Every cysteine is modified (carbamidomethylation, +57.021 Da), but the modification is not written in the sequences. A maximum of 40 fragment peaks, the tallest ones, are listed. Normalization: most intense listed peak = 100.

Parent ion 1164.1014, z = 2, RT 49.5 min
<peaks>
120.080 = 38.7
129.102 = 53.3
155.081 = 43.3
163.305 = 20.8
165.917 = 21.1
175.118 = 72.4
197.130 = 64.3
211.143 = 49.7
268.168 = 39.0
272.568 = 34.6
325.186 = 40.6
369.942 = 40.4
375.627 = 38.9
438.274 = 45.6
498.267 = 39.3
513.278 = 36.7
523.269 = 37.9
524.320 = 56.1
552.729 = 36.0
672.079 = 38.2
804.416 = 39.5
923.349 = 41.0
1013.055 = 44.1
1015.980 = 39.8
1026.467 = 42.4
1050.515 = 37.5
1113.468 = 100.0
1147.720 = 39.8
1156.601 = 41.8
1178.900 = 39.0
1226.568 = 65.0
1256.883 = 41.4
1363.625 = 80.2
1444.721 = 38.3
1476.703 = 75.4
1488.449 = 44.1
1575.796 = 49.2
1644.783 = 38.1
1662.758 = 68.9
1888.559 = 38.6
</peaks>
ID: GGLGPGLISVLHISGTQESDFSR (strong, 90%)
Elemental formula: C101H163N29O34
Calculated mass: 2326.1917 Da
Explained intensity: 35%
Precursor neutral mass: 2326.188 Da
Fragment assignments: imm F = 120.080 | y1 = 175.118 | internal-LGP = 268.168 | internal-GLGP = 325.186 | y9 = 1026.467 | y10 = 1113.468 | y11 = 1226.568 | y12 = 1363.625 | y13 = 1476.703 | y14 = 1575.796 | y15-H2O = 1644.783

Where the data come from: Sample details: run type: standard. The fragments were produced by HCD. Origin: chemical peptide synthesis.